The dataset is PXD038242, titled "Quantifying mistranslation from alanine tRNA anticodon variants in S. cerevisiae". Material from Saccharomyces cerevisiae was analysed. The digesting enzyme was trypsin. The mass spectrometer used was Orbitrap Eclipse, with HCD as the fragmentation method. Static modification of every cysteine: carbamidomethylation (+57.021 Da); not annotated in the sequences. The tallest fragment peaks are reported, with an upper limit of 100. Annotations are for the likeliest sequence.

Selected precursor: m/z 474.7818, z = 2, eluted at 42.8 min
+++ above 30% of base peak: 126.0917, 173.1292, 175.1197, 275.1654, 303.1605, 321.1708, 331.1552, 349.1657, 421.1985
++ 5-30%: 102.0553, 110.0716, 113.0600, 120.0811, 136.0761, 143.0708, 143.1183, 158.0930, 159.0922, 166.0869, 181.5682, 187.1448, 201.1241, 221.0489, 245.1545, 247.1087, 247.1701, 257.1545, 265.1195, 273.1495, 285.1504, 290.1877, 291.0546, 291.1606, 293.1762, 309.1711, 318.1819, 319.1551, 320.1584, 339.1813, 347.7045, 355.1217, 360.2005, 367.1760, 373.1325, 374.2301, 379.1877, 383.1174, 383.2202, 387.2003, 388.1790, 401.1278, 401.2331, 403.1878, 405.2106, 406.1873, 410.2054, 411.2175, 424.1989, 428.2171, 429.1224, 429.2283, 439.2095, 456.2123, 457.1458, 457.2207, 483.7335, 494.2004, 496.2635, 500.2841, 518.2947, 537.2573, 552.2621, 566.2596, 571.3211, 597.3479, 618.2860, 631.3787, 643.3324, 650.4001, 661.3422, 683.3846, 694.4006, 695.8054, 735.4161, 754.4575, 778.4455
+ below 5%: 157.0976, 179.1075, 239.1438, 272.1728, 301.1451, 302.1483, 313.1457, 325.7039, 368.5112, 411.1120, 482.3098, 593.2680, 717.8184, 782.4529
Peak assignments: 102.06 is imm. E, 120.08 is imm. F, 126.09 is imm. K(ac)-NH3, 143.12 is a1, 158.09 is y1-NH3, 175.12 is y1, 290.19 is a2, 318.18 is b2, 387.20 is y3-H2O, 405.21 is y3, 500.28 is y4-H2O, 518.29 is y4, 631.38 is y5, 778.45 is y6
Putative peptide: K[Acetyl]FIITER (probable)
PTMs: acetylation on K1
Elemental formula: C44H73N11O12
Theoretical neutral mass: 947.5440 Da
Error: +5.3 ppm
Intensity explained: 15%
Source protein: Membrane-anchored lipid-binding protein LAM1 (LAM1, P38851)
Observed mass: 947.549 Da